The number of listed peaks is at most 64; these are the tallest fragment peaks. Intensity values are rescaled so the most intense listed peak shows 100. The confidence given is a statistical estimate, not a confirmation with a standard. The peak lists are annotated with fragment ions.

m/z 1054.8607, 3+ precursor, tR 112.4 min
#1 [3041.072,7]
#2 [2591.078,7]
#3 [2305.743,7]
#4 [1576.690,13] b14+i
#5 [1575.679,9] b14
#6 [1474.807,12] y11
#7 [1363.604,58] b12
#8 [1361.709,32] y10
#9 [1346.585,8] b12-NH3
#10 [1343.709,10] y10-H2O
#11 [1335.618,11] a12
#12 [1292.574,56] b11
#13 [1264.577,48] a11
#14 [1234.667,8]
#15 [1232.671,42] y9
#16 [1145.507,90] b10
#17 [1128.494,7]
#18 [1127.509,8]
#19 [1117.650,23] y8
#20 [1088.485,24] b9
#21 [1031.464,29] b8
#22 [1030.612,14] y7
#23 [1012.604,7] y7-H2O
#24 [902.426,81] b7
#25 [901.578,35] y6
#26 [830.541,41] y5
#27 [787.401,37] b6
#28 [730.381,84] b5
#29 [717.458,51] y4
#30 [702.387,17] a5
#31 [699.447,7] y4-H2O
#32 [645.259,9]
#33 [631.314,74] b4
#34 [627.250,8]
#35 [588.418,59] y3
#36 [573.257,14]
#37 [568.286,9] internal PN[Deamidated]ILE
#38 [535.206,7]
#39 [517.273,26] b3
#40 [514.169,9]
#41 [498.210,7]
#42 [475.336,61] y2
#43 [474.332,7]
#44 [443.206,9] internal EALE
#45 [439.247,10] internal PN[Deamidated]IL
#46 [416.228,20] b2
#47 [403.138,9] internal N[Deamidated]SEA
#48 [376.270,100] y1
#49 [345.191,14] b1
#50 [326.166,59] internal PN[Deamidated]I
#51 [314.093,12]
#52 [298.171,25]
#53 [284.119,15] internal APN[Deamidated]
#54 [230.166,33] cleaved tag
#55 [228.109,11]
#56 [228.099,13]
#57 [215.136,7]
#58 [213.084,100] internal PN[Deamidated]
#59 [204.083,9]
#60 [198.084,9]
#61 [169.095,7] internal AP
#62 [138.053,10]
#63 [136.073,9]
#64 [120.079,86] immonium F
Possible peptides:
- [TMT6plex]-DATNVGDEGGFAPN[Deamidated]ILEN[Deamidated]SEALELVK[TMT6plex] (90%)
- [TMT6plex]-DATNVGDEGGFAPNILEN[Deamidated]SEALELVK[TMT6plex] via the M+1 peak (5%)
The extra dalton could be deamidation or an isotope peak.
Mods: a TMT 6/10/11-plex tag on the N-terminus, deamidation on N14, deamidation on N18 and a TMT 6/10/11-plex tag on K26 | Protein match: Gamma-enolase (Eno2, P17183) | Position in protein: 203-228 | Observed mass: 3161.560 Da | Residues the ladder does not order: P13-N14

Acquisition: Sampled organism(s): Mus musculus. The study tests whether sitagliptin, an antidiabetic drug, reduces L-dopa-induced dyskinesia in a mouse model of Parkinson's disease made by unilateral 6-OHDA lesion. Lesioned mice received L-dopa with vehicle or with sitagliptin for 11 days, and striatal proteomes were compared by TMT 11-plex labelling with high-pH fractionation. Recorded for this sample: run type: fraction series; material: striatum; mixed conditions: vehicle + L-dopa and sitagliptin + L-dopa; fraction: fraction 03. The proteins underwent trypsin digestion. Measured on Orbitrap Exploris 240 (HCD).